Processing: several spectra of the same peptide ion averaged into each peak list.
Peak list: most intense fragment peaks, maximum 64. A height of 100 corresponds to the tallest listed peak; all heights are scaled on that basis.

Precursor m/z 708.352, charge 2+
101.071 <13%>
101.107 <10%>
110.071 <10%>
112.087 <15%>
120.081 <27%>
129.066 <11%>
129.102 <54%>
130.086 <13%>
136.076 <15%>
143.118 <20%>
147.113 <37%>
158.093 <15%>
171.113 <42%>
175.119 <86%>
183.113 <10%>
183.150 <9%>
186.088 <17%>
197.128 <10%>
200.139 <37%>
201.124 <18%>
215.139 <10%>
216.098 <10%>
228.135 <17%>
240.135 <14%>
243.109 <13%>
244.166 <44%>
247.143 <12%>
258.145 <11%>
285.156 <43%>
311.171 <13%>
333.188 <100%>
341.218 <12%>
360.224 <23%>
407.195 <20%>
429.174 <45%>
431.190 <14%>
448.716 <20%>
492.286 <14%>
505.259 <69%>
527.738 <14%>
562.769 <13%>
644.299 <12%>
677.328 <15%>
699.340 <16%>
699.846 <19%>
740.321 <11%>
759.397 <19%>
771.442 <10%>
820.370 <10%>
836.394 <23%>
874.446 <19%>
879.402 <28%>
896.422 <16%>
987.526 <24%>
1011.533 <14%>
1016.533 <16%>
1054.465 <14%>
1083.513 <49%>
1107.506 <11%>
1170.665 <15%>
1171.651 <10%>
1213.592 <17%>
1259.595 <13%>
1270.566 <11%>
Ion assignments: 175.119 = y1, 333.188 = y3, 874.446 = y8, 987.526 = y9, 562.769 = y10++, 644.299 = y11++, 429.174 = b3, 1083.513 = b9, 158.093 = y1-NH3, 431.190 = y4-NH3, 1107.506 = y10-NH3, 1270.566 = y11-NH3, 101.107 = a1, 699.340 = p-H2O++, 699.846 = p-NH3++, 112.087 = R-NH3 immonium, 136.076 = Y immonium
Candidate peptides:
1. KYDIPVVMDSAR with a sodium ion in place of a proton (+21.982 Da) (unlocalised) - 0.99
Species: Escherichia coli

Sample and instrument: The sample derives from Escherichia coli. Fragmentation was carried out by HCD.